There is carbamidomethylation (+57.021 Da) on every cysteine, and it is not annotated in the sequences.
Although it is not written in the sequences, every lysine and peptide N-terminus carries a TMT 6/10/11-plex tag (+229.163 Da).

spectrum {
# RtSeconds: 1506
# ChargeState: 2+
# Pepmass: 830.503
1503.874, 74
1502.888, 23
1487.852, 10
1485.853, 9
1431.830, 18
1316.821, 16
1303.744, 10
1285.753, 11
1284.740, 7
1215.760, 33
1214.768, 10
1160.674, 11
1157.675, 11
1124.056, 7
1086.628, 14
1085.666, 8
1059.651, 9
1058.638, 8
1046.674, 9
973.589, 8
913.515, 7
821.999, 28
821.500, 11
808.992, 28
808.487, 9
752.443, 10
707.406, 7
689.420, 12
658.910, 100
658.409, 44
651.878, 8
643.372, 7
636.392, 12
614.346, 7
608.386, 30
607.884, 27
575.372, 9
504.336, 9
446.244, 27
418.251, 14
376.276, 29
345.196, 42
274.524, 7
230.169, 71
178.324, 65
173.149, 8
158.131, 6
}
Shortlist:
1) DTPAKNAQK (high)
Elemental formula: C64[13C]12H129N16[15N]3O21
Calculated mass: 1658.9924 Da
Explained intensity: 42%
Cleavages seen: 7 of 8
Protein match: Nucleophosmin (NPM1, P06748)
Species: Homo sapiens
Precursor neutral mass: 1658.991 Da
Stretches of unproven order: P3-A4
Identified fragments: 376.276 is y1 +K; 504.336 is y2 +Q; 575.372 is y3 +A; 689.420 is y4 +N; 1046.674 is y5 +K; 1214.768 is y7 +PA; 607.884 is y7++; 658.409 is y8++ +T; 345.196 is b1 +D; 446.244 is b2 +T; 1284.740 is b8; 418.251 is a2; 821.500 is p-H2O++; 821.999 is p-NH3++; 230.169 is whole tag; 608.386 is y7++ iso1; 1285.753 is b8 iso1

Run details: The origin of the sample is Homo sapiens. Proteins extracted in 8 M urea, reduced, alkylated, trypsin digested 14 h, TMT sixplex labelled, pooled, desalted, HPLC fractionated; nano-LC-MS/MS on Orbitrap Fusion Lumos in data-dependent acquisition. The sample: material: cultured cells. Cleaved with trypsin. Instrument and fragmentation method: Orbitrap Fusion Lumos, HCD.